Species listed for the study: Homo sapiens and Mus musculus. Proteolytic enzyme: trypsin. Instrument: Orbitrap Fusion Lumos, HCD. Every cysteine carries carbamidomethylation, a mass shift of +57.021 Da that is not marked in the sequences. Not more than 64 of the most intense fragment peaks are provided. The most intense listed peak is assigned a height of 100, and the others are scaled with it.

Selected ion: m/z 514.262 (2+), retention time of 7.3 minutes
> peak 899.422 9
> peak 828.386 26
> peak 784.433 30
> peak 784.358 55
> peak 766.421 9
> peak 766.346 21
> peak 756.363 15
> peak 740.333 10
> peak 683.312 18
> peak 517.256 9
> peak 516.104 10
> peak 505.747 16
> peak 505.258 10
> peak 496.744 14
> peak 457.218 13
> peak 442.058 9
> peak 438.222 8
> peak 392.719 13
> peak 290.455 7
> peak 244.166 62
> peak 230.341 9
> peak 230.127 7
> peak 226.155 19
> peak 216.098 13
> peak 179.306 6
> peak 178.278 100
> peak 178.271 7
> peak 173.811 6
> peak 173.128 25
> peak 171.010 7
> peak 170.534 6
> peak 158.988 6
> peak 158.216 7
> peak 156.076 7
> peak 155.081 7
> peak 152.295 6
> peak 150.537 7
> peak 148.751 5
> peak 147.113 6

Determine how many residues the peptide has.
9 residues in total.

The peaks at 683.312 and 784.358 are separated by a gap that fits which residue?
The gap equals 101.046 and corresponds to threonine (T), which has a residue mass of 101.048.

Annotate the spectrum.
[(244.166, "y2"), (784.358, "b7"), (784.433, "y7"), (766.346, "b7-H2O"), (226.155, "y2-H2O"), (683.312, "b6"), (505.747, "parent-NH3(2+)"), (756.363, "a7"), (216.098, "a2"), (457.218, "b4"), (392.719, "y7(2+)"), (505.258, "parent-H2O(2+)"), (766.421, "y7-H2O"), (147.113, "y1")]

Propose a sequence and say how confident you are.
NEGRPETPK
Certainty: almost certain

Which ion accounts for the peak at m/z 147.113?
The identity of the m/z 147.113 peak is y1: the last residue (K), charge 1+.

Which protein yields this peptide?
Nipped-B-like protein (NIPBL, Q6KC79, Homo sapiens), residues 751 to 759.

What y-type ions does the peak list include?
y1, y2 and y7.

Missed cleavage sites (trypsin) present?
No.